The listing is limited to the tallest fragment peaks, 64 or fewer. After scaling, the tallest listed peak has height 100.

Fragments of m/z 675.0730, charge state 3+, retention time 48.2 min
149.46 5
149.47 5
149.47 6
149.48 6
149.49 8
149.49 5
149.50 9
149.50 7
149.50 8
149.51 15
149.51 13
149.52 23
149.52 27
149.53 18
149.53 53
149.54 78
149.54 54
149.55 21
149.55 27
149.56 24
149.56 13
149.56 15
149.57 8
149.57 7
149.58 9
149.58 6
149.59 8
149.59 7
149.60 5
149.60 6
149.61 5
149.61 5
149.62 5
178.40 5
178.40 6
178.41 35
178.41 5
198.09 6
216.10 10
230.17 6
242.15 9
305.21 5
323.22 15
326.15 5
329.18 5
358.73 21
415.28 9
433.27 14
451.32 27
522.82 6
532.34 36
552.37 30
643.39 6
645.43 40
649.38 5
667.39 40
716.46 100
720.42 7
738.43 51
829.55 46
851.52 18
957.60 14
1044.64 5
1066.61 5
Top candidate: (tmtpro)-QVLALQSQLADTK(tmtpro) 99%
Formula: C77[13C]14H157N19[15N]4O27
Mass error: +0.1 ppm
Explained intensity: 41%
Bond coverage: 12 of 12
Source protein: Myosin-10 (MYH10, P35580)
Assignments:
149.46 5 ?
149.47 5 ?
149.47 6 ?
149.48 6 ?
149.49 8 ?
149.49 5 ?
149.50 9 ?
149.50 7 ?
149.50 8 ?
149.51 15 ?
149.51 13 ?
149.52 23 ?
149.52 27 ?
149.53 18 ?
149.53 53 ?
149.54 78 ?
149.54 54 ?
149.55 21 ?
149.55 27 ?
149.56 24 ?
149.56 13 ?
149.56 15 ?
149.57 8 ?
149.57 7 ?
149.58 9 ?
149.58 6 ?
149.59 8 ?
149.59 7 ?
149.60 5 ?
149.60 6 ?
149.61 5 ?
149.61 5 ?
149.62 5 ?
178.40 5 ?
178.40 6 ?
178.41 35 ?
178.41 5 ?
198.09 6 ?
216.10 10 ?
230.17 6 ?
242.15 9 ?
305.21 5 intact tag
323.22 15 ?
326.15 5 ?
329.18 5 internal LQS
358.73 21 ?
415.28 9 ?
433.27 14 b1
451.32 27 y1
522.82 6 ?
532.34 36 b2
552.37 30 y2
643.39 6 ?
645.43 40 b3
649.38 5 y3-H2O
667.39 40 y3
716.46 100 b4
720.42 7 y4-H2O
738.43 51 y4
829.55 46 b5
851.52 18 y5
957.60 14 b6
1044.64 5 b7
1066.61 5 y7

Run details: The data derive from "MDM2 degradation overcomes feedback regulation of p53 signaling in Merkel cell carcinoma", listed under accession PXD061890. Sample from Homo sapiens. Protease: trypsin. Fragmentation: HCD; instrument: Orbitrap Fusion Lumos.